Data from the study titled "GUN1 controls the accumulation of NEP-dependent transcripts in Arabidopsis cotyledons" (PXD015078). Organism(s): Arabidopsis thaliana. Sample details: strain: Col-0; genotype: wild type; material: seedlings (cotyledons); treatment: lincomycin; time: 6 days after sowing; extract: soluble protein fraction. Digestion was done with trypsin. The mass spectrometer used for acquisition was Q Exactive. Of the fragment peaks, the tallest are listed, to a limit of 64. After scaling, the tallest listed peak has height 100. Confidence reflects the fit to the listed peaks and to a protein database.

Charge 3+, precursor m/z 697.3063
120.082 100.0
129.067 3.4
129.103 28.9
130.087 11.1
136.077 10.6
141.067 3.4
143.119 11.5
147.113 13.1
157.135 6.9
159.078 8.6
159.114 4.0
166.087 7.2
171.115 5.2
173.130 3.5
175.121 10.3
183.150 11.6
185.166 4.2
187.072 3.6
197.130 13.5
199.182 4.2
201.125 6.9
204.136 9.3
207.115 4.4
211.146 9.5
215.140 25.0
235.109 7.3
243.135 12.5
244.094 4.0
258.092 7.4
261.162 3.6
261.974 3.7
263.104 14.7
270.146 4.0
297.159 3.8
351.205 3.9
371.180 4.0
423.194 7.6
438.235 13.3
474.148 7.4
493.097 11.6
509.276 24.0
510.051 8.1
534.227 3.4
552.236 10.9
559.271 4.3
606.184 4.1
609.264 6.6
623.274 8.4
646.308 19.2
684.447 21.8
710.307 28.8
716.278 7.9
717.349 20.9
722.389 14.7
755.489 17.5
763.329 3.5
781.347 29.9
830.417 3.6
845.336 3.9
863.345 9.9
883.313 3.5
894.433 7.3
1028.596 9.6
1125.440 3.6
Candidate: ELAGDDDFFDALASAEM(ox)EK
Assignment confidence: almost certain
Modified residues: oxidation on M17 | Formula: C89H132N20O36S | Calculated mass: 2088.8834 Da | Precursor mass error: +6.5 ppm | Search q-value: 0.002 | Neutral mass: 2088.897 Da | Residues the ladder does not order: E1-L2, A3-D7, F9-D10, M17-E18
Peak annotations: [(120.082, "imm F"), (129.067, "internal-AG"), (129.103, "y1-H2O"), (130.087, "y1-NH3"), (141.067, "internal-AS-H2O"), (147.113, "y1"), (159.078, "internal-AS"), (187.072, "internal-DA"), (215.140, "a2"), (235.109, "internal-DF-CO"), (243.135, "b2"), (244.094, "internal-AGD"), (263.104, "internal-DF"), (423.194, "y3"), (534.227, "y4-H2O"), (552.236, "y4"), (559.271, "y5-CH4SO"), (623.274, "y5"), (646.308, "y6-CH4SO"), (710.307, "y6"), (716.278, "b7"), (717.349, "y7-CH4SO"), (763.329, "y7-H2O"), (781.347, "y7"), (845.336, "b8-H2O"), (863.345, "b8"), (894.433, "y8"), (1125.440, "b10")]